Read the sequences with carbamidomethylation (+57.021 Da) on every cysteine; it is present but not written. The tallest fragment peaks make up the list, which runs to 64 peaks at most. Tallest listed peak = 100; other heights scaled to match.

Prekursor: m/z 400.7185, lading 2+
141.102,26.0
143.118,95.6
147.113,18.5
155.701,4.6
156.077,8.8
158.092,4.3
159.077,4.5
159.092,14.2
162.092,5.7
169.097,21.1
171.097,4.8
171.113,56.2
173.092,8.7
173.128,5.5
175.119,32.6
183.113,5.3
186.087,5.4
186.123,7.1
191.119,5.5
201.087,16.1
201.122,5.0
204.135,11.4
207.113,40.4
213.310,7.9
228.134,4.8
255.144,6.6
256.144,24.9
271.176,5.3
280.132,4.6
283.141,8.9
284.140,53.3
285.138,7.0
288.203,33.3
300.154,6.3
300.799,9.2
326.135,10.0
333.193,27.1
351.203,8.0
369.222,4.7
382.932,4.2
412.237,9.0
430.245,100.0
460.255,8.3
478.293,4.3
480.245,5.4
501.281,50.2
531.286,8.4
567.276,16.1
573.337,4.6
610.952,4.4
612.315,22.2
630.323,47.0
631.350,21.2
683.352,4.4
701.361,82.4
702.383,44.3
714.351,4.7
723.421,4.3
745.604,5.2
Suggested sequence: VAQ[Deamidated]APWK [0.99]
Molecular formula: C38H57N9O10
Mass error: -0.5 ppm
Backbone bonds with an ion: 6 of 6
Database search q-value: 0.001
Source protein: Carbamoyl-phosphate synthase [ammonia], mitochondrial (Cps1, P07756)
Residues: 1101-1107
Species: Rattus norvegicus
Residues whose order the peaks leave open: none
Peak annotations:
ion	m/z
y3	430.245
a2	143.118
y6	701.361
b2	171.113
int(PW)	284.140
y4	501.281
y5	630.323
y2	333.193
int(AP-CO)	141.102
int(PW-CO)	256.144
int(AP)	169.097
y1	147.113
int(AQ[Deamidated])	201.087
immonium W	159.092
y3-H2O	412.237
int(AQ[Deamidated]-CO)	173.092
b3	300.154

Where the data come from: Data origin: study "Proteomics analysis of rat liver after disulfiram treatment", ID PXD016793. Derived from Rattus norvegicus. Recorded for this sample: strain: Sprague-Dawley; material: liver; treatment: none (standard diet alone); dose: 0 mg/kg body weight; medium: standard diet; time: 12 weeks. Proteolytic enzyme: trypsin. Mass spectrometer: Q Exactive. Fragmentation method: HCD.